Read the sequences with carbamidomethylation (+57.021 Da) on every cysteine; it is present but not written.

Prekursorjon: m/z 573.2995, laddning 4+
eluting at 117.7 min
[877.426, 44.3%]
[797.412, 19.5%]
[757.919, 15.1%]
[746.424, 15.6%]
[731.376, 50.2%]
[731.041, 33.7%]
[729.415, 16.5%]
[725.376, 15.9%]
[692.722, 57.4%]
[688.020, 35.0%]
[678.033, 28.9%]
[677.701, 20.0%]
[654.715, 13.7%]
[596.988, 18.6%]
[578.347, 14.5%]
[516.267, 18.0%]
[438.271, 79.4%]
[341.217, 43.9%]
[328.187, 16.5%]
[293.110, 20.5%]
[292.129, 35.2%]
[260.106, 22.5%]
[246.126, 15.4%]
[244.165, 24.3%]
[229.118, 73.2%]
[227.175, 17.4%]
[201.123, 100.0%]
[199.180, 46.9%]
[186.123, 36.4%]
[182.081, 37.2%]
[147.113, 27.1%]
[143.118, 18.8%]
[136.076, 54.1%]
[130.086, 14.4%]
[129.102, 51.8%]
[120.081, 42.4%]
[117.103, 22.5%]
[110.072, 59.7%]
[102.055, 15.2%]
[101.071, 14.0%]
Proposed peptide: VCIEHHTFFRLVSPEPPPK
Posterior probability: 90%
Competing matches: none found
Modifications: only the fixed ones; Error: -1.7 ppm; Cleavages seen: 8 of 18; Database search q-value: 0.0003; Residues whose order the peaks leave open: I3-E4, T7-E15
Assigned peaks:
[877.426, 44.3%] "?"
[797.412, 19.5%] "?"
[757.919, 15.1%] "y13++"
[746.424, 15.6%] "?"
[731.376, 50.2%] "y18+++ isotope"
[731.041, 33.7%] "y18+++"
[729.415, 16.5%] "?"
[725.376, 15.9%] "?"
[692.722, 57.4%] "?"
[688.020, 35.0%] "?"
[678.033, 28.9%] "y17+++ isotope"
[677.701, 20.0%] "y17+++"
[654.715, 13.7%] "?"
[596.988, 18.6%] "y15+++"
[578.347, 14.5%] "?"
[516.267, 18.0%] "?"
[438.271, 79.4%] "y4"
[341.217, 43.9%] "y3"
[328.187, 16.5%] "?"
[293.110, 20.5%] "?"
[292.129, 35.2%] "?"
[260.106, 22.5%] "b2"
[246.126, 15.4%] "?"
[244.165, 24.3%] "y2"
[229.118, 73.2%] "?"
[227.175, 17.4%] "?"
[201.123, 100.0%] "?"
[199.180, 46.9%] "?"
[186.123, 36.4%] "?"
[182.081, 37.2%] "?"
[147.113, 27.1%] "y1"
[143.118, 18.8%] "?"
[136.076, 54.1%] "?"
[130.086, 14.4%] "y1-NH3"
[129.102, 51.8%] "y1-H2O"
[120.081, 42.4%] "imm(F)"
[117.103, 22.5%] "?"
[110.072, 59.7%] "imm(H)"
[102.055, 15.2%] "imm(E)"
[101.071, 14.0%] "?"

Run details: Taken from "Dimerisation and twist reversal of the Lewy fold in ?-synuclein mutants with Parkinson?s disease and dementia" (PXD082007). Source species: Homo sapiens. Conditions of this sample: material: brain; extract: sarkosyl-insoluble fraction; method: label-free LC-MS/MS, Q Exactive Plus. Digestion enzyme: trypsin. Fragmentation technique: HCD.